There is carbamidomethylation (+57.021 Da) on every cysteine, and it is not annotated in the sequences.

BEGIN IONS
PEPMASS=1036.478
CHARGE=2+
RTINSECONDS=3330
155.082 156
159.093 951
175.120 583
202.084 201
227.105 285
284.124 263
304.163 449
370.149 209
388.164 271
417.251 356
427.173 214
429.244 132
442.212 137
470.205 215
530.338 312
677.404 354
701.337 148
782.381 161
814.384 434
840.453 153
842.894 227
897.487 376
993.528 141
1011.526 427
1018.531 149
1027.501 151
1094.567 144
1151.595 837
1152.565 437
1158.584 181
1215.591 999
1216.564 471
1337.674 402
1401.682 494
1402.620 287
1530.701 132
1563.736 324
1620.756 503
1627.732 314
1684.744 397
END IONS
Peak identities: 175.120 is y1, 304.163 is y2, 417.251 is y3, 530.338 is y4, 677.404 is y5, 840.453 is y6, 897.487 is y7, 1011.526 is y8, 1158.584 is y9, 1215.591 is y10, 1401.682 is y11, 701.337 is y11 2+, 1530.701 is y12, 1627.732 is y13, 814.384 is y13 2+, 842.894 is y14 2+, 202.084 is b2, 388.164 is b3, 993.528 is y8-H2O, 1094.567 is y9-CH4SO, 1151.595 is y10-CH4SO, 1337.674 is y11-CH4SO, 370.149 is b3-H2O, 427.173 is b4-H2O, 155.082 is internal-GP, 227.105 is internal-PQ[Deamidated], 284.124 is internal-GPQ[Deamidated], 470.205 is internal-WGPQ[Deamidated], 159.093 is Imm-W
Best hit: NSWGPQ[Deamidated]WGM[Oxidation]NGYFLIER
P(correct): 0.99
Mods: deamidation on Q6 and oxidation on M9; Matched intensity: 76%; Cleavages seen: 15 of 16; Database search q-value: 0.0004; Protein: Pro-cathepsin H (CTSH, P09668); Organism: Homo sapiens; Precursor neutral mass: 2070.941 Da

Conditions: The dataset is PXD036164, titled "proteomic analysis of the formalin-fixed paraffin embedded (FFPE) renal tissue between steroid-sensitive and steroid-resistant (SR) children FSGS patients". Sampled organism(s): Homo sapiens. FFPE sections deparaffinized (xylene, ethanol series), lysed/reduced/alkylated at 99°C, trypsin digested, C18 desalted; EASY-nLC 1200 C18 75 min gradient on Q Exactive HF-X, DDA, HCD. The sample: material: kidney biopsy, formalin-fixed paraffin-embedded; clinical group: focal segmental glomerulosclerosis (children). The peptides result from digestion with trypsin. Precursor fragmentation: HCD.